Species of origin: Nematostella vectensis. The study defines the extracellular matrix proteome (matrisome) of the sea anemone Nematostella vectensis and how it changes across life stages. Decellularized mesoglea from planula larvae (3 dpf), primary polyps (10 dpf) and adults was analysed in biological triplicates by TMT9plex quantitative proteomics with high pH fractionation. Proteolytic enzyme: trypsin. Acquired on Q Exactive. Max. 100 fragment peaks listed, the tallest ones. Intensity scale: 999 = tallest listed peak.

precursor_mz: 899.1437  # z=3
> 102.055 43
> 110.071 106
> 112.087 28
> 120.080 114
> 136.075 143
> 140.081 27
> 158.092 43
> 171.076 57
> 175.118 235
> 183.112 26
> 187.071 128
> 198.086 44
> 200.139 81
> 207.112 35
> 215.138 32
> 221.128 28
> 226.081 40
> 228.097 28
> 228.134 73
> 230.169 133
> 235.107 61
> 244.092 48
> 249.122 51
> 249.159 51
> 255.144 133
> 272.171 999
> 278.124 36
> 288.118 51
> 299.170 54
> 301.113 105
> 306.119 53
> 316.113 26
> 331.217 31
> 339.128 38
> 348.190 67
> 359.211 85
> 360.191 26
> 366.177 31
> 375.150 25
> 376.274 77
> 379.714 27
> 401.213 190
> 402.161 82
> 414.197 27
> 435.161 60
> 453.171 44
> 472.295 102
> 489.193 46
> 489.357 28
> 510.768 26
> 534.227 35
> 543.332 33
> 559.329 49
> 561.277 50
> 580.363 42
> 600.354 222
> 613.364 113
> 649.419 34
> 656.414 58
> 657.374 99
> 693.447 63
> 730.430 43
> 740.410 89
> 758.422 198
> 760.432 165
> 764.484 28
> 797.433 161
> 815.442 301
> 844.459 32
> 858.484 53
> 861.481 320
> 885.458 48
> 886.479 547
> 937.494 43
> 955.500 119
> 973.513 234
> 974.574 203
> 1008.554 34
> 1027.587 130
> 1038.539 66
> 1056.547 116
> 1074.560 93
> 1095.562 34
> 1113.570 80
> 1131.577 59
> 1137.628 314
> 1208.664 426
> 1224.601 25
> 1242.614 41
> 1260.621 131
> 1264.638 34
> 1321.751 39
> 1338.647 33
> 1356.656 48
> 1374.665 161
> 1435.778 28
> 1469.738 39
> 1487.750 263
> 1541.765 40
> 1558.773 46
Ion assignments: y1 = 175.12, y2 = 272.17, y3 = 401.21, y5 = 613.36, y6 = 760.43, y7 = 861.48, y9 = 1137.63, y10 = 1208.66, y11 = 1321.75, y12 = 1435.78, b1 = 359.21, b2 = 472.30, b3 = 600.35, b4 = 657.37, b5 = 758.42, b6 = 815.44, b7 = 886.48, b8 = 973.51, b9 = 1074.56, b10 = 1131.58, b11 = 1260.62, b12 = 1374.67, b13 = 1487.75, b14 = 1558.77, y1-NH3 = 158.09, y2-NH3 = 255.14, y7-NH3 = 844.46, b5-H2O = 740.41, b6-H2O = 797.43, b8-H2O = 955.50, b9-H2O = 1056.55, b10-H2O = 1113.57, b11-H2O = 1242.61, b12-H2O = 1356.66, b13-H2O = 1469.74, b14-NH3 = 1541.77, a1 = 331.22, a5 = 730.43, a7 = 858.48, int GE = 187.07, int NI-CO = 200.14, int AY-CO = 207.11, int IT = 215.14, int TF-CO = 221.13, int EN-H2O = 226.08, int NI = 228.13, int AY = 235.11, int EN = 244.09, int TF = 249.12, int TGE = 288.12, int LQG = 299.17, int GEN = 301.11, int IAY = 348.19, int STGE = 375.15, int TGEN = 402.16, int GENI = 414.20, immonium E = 102.06, immonium R-NH3 = 112.09, immonium F = 120.08, immonium Y = 136.08, intact tag = 230.17
Matches:
- [+229.1629]-ELQGTGASTGENIAYITFVLEPR	99%
PTMs: a TMT 6/10/11-plex tag on the N-terminus
Elemental formula: C117[13C]4H192N29[15N]O39
Calculated monoisotopic mass: 2694.4068 Da
Precursor error: +0.9 ppm
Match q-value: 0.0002
From protein: Arp2/3 complex 34 kDa subunit (NEMVEDRAFT_v1g241492, A7RY65)
Residues: 206-228